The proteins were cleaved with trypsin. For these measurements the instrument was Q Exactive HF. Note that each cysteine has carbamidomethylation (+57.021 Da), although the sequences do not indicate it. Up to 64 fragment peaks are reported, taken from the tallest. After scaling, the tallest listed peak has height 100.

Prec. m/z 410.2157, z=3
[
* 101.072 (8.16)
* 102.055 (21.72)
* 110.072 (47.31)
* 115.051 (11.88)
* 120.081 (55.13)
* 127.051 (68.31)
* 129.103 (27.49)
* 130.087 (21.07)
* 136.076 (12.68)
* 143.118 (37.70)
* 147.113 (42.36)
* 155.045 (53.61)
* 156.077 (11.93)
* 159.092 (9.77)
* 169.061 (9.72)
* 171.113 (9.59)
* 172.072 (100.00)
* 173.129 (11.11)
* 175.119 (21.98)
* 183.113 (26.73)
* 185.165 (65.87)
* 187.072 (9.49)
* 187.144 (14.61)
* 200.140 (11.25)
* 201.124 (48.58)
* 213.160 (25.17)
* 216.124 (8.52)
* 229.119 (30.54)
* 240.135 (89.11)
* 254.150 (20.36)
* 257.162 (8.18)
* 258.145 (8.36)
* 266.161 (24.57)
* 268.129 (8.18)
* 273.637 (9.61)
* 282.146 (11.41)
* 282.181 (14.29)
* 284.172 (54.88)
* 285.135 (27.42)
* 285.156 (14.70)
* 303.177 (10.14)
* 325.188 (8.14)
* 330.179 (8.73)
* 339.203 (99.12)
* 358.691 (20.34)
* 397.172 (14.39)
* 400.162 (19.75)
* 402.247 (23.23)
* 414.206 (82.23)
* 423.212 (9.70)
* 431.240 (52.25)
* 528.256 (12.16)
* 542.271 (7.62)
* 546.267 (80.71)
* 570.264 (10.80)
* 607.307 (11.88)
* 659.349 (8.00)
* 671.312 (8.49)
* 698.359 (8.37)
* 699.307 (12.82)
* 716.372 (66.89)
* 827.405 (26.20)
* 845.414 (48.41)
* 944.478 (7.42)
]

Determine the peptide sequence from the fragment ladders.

The precursor m/z of 410.2157 at charge 3+ translates to a neutral mass of 1227.625 Da.

y series, C-terminal end first, starting from the mass of water plus a proton (19.018):
y1 147.113: +128.095 = K
y2 284.172: +137.059 = H
y3 431.240: +147.068 = F
y4 546.267: +115.027 = D
y5 659.349: +113.082 = L/I
y6 716.372: +57.023 = G
y7 845.414: +129.042 = E
y8 944.478: +99.064 = V
Remaining mass between the last y ion and MH+: 284.15 = possibly Q + R

In the b series, reading runs from the N-terminus and begins at a proton (1.007):
b2 172.072: +171.065 = possibly G + N
b3 285.156: +113.084 = L/I

The steps fix <171.065>LVEGLDFHK, where a mass stands for residues that they leave open. L stands for leucine or isoleucine, which have the same mass.

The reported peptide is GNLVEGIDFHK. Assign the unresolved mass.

- GN: calculated 171.064, observed 171.065
Whole peptide: calculated 1227.625 Da, measured 1227.625.

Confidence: 99%
Explained peaks:
172.072 b2
546.267 y4
716.372 y6
185.165 LV-CO internal
120.081 F immonium
284.172 y2
155.045 b2-NH3
431.240 y3
201.124 VE-CO internal
845.414 y7
110.072 H immonium
147.113 y1
143.118 GI-CO internal
229.119 VE internal
129.103 y1-H2O
285.135 FH internal
827.405 y7-H2O
213.160 LV internal
266.161 y2-H2O
102.055 E immonium
130.087 y1-NH3
358.691 y6^2
400.162 DFH internal
285.156 b3
528.256 y4-H2O
169.061 EG-H2O internal
423.212 y7^2
273.637 y4^2
171.113 GI internal
187.072 EG internal
330.179 y5^2
216.124 y3^2
698.359 y6-H2O
257.162 a3
268.129 b3-NH3
659.349 y5
944.478 y8